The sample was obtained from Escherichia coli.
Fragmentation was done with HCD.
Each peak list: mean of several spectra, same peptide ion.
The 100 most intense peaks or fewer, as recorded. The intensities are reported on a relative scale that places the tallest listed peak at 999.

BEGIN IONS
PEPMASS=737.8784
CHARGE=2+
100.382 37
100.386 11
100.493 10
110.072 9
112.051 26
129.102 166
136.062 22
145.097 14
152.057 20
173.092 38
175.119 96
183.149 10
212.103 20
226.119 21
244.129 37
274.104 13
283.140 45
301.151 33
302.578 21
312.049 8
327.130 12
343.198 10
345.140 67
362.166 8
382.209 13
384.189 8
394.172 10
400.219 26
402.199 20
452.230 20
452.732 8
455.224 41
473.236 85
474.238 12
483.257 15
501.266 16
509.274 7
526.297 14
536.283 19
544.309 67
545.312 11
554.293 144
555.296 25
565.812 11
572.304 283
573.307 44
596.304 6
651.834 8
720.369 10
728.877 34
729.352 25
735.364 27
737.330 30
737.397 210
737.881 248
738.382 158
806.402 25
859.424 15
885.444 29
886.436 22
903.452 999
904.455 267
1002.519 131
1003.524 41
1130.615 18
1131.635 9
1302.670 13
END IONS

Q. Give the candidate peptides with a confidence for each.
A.
  ATGDKVPAGTTSVDR (confidence 0.99)

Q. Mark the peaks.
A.
  145.097 a2
  173.092 b2
  175.119 y1
  212.103 b3-H2O
  226.119 internal PAG
  244.129 internal DK
  274.104 internal TGD
  301.151 internal GDK
  327.130 b4-H2O
  343.198 internal DKV
  345.140 b4
  400.219 internal GDKV
  402.199 internal TGDK
  452.230 y9++
  452.732 y9++ isotope
  455.224 b5-H2O
  473.236 b5
  474.238 b5 isotope
  544.309 a6
  545.312 a6 isotope
  554.293 b6-H2O
  555.296 b6-H2O isotope
  565.812 y11++
  572.304 b6
  573.307 b6 isotope
  651.834 y13++
  728.877 prec-H2O++
  735.364 y7
  737.881 prec++
  738.382 prec++ isotope
  806.402 y8
  885.444 y9-H2O
  886.436 y9-H2O isotope
  903.452 y9
  904.455 y9 isotope
  1002.519 y10
  1003.524 y10 isotope
  1130.615 y11
  1131.635 y11 isotope
  1302.670 y13

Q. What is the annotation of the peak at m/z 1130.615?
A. The identity of the m/z 1130.615 peak is y11: the last 11 residues (KVPAGTTSVDR), charge 1+.

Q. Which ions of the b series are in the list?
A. b2, b4, b5 and b6.

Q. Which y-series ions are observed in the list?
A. y1, y7, y8, y9, y10, y11 and y13.